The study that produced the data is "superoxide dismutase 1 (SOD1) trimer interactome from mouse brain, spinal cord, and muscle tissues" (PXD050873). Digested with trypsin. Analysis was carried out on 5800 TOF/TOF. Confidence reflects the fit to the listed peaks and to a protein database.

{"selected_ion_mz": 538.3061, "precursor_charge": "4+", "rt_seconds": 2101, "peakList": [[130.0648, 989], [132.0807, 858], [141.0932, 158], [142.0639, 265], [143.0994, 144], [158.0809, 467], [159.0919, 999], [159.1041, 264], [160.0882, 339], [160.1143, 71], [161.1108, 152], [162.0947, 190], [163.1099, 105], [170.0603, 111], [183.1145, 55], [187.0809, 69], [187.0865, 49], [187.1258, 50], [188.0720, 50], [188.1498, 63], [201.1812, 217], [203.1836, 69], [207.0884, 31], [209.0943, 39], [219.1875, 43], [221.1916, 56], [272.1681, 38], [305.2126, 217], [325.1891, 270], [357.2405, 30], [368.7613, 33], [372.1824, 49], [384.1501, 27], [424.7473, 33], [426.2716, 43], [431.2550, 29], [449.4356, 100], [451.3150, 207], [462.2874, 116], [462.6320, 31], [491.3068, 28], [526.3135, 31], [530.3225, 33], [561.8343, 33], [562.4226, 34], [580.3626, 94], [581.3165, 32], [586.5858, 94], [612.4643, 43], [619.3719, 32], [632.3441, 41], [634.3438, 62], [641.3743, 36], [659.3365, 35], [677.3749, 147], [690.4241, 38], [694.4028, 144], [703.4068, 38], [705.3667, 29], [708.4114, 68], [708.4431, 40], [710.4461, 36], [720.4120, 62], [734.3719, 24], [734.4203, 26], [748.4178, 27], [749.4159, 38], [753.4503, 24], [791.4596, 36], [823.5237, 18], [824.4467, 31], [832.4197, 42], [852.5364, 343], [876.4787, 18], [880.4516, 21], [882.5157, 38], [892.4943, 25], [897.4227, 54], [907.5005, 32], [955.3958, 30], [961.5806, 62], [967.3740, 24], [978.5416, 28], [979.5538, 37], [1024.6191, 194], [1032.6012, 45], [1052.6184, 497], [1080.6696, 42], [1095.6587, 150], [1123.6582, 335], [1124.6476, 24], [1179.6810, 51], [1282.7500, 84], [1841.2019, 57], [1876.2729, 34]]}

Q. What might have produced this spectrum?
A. (itraq8)-K(itraq8)DAEAWFNEK(itraq8) (confidence 99%)

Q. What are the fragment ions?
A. y1 at 451.3150, y2 at 580.3626, y3 at 694.4028, b2 at 852.5364, b3^2 at 462.2874, b4 at 1052.6184, b5 at 1123.6582, y3-NH3 at 677.3749, y4-NH3 at 824.4467, a4 at 1024.6191, a5 at 1095.6587, immonium W at 159.0919, intact tag at 305.2126

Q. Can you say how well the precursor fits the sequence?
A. The theoretical value, m/z 538.3057, yields a relative error of +0.8 ppm.

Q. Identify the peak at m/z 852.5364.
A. m/z 852.5364 = b2; the first 2 residues (KD), charge 1+.

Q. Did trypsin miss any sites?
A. 1, after K1.

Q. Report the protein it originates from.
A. Keratin, type I cytoskeletal 10 (KRT10, P13645, Homo sapiens), residues 334 to 343.